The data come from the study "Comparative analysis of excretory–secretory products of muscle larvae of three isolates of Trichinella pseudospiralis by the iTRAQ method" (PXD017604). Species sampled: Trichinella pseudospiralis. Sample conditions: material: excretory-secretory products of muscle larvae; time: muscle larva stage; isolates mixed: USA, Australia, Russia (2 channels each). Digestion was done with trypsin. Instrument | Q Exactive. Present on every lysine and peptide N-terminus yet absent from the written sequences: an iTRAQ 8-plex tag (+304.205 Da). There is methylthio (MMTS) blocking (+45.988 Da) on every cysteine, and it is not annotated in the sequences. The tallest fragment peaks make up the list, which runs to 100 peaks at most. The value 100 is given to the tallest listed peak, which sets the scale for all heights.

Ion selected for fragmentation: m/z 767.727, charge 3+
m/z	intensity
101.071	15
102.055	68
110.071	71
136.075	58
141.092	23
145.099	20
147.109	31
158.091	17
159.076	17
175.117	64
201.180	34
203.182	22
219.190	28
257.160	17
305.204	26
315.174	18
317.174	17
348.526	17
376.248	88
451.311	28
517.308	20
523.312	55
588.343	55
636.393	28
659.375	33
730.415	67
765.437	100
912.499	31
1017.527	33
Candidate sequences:
#1 AFLEFNEEGTEAAAATAVR - 99%
Modified residues: only the fixed ones
Calculated mass: 2300.1591 Da
Matched intensity: 63%
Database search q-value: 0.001
Residues the ladder does not order: N6-E8, G9-E11, A15-V18
Labelled peaks: 175.117 (y1); 517.308 (y5); 588.343 (y6); 659.375 (y7); 730.415 (y8); 1017.527 (y11); 376.248 (b1); 523.312 (b2); 636.393 (b3); 765.437 (b4); 912.499 (b5); 158.091 (y1-17); 257.160 (y2-17); 159.076 (int GT); 102.055 (E immonium)